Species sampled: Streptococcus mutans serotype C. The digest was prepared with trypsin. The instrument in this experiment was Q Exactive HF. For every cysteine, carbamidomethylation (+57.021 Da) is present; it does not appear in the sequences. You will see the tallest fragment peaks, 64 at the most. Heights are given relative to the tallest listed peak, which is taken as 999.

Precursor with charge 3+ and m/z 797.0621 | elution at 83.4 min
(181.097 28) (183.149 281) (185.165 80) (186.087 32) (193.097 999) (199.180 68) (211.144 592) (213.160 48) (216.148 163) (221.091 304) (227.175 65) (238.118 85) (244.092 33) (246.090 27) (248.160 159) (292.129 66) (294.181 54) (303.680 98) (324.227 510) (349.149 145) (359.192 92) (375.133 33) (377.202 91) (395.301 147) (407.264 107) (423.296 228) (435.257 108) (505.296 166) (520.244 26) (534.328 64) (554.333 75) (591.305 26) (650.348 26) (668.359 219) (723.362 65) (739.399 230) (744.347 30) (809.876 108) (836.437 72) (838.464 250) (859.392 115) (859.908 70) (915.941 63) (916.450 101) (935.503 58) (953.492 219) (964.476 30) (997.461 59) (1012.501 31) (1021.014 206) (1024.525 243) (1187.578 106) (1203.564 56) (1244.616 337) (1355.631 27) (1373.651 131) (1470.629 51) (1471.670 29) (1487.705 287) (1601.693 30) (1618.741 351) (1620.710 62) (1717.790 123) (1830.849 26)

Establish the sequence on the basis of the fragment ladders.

Precursor: m/z 797.0621; charge: 3+; neutral mass: 2388.164 Da.

y ladder as read from the C-terminus, with water plus a proton (19.018) as the base:
y2 248.160: +229.142 = perhaps K + T (order unknown)
y3 377.202: +129.042 = E
y4 505.296: +128.094 = K
y5 668.359: +163.063 = Y
y6 739.399: +71.040 = A
y7 838.464: +99.065 = V
y8 953.492: +115.028 = D
y9 1024.525: +71.033 = A
y10 1187.578: +163.053 = Y
y11 1244.616: +57.038 = G
y12 1373.651: +129.035 = E
y13 1487.705: +114.054 = N
y14 1618.741: +131.036 = M
y15 1717.790: +99.049 = V
From: last y ion; to: whole peptide (MH+); difference: 671.38 = an unresolved gap

From a start of one proton (1.007), the b ions read from the N-terminal end:
b2 221.091: +220.084 = perhaps G + Y (order unknown)
b3 349.149: +128.058 = Q

Between the cleavages of b 349.149 and y 1717.790, by the precursor mass: 323.24 = an unresolved gap

Sequence with mass gaps: <220.084>Q<323.24>VMNEGYADVAYKE<229.142>.

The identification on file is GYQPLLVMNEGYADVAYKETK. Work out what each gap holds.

GY accounts for the 220.084 gap (calc. 220.085).
PLL accounts for the 323.24 gap (calc. 323.221).
TK accounts for the 229.142 gap (calc. 229.143).
Calculated mass 2388.167 Da; observed 2388.164 Da.

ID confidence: confident, 99%
Matched peaks: 183.149 internal PL-CO, 185.165 internal LV-CO, 193.097 a2, 199.180 internal LL-CO, 211.144 internal PL, 213.160 internal LV, 221.091 b2, 227.175 internal LL, 244.092 internal NE, 246.090 internal MN, 248.160 y2, 292.129 internal YQ, 324.227 internal PLL, 349.149 b3, 359.192 y3-H2O, 375.133 internal MNE, 377.202 y3, 423.296 internal PLLV, 505.296 y4, 554.333 internal PLLVM, 650.348 y5-H2O, 668.359 y5, 739.399 y6, 744.347 y13^2, 809.876 y14^2, 838.464 y7, 859.392 y15^2, 915.941 y16^2, 916.450 y16^2 iso1, 953.492 y8, 1012.501 y18-NH3^2, 1021.014 y18^2, 1024.525 y9, 1187.578 y10, 1244.616 y11, 1355.631 y12-H2O, 1373.651 y12, 1487.705 y13, 1601.693 y14-NH3, 1618.741 y14, 1717.790 y15